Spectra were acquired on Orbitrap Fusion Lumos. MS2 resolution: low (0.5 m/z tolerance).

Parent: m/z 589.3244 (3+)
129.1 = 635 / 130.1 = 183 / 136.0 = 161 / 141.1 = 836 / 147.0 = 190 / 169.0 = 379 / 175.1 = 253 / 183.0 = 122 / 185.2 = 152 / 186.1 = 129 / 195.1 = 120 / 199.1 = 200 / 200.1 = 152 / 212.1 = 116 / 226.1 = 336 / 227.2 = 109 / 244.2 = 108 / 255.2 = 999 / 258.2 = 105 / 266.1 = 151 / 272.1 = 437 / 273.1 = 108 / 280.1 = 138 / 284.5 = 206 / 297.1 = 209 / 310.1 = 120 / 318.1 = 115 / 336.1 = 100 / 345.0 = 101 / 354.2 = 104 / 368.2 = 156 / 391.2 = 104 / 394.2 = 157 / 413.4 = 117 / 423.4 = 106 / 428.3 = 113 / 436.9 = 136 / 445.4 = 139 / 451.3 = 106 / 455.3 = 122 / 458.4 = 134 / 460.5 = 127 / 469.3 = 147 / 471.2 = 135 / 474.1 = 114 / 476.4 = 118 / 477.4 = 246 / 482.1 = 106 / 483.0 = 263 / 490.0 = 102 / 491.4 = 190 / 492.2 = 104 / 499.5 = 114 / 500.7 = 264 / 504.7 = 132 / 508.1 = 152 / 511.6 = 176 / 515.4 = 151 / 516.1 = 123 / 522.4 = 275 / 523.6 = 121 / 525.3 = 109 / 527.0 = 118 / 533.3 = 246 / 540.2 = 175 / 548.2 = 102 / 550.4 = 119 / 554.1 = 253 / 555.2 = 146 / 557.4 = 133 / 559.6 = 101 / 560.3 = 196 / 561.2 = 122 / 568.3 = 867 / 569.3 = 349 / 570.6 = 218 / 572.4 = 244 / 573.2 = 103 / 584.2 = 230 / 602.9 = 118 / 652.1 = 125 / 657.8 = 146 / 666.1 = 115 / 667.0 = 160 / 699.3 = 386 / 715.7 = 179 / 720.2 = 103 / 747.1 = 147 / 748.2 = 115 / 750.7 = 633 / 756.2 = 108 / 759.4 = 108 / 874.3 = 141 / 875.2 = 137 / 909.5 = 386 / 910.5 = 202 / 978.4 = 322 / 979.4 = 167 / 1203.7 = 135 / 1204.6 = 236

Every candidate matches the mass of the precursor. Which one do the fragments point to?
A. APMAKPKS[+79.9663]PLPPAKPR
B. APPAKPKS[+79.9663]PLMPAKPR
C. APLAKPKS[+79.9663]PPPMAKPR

Answer: B, APPAKPKS[+79.9663]PLMPAKPR.

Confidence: 99%
Peaks accounted for: 141.1 a_2, 169.0 b_2, 175.1 y_1, 266.1 b_3, 272.1 y_2, 455.3 y_8(2+), 471.2 y_4, 568.3 y_5, 569.3 y_5 iso1, 602.9 y_10(2+), 699.3 y_6, 750.7 y_13(2+) or y_14-H3PO4(2+), 759.4 b_8-H3PO4, 909.5 y_8, 910.5 y_8 iso1, 978.4 y_9-H3PO4, 979.4 y_9-H3PO4 iso1, 1204.6 y_10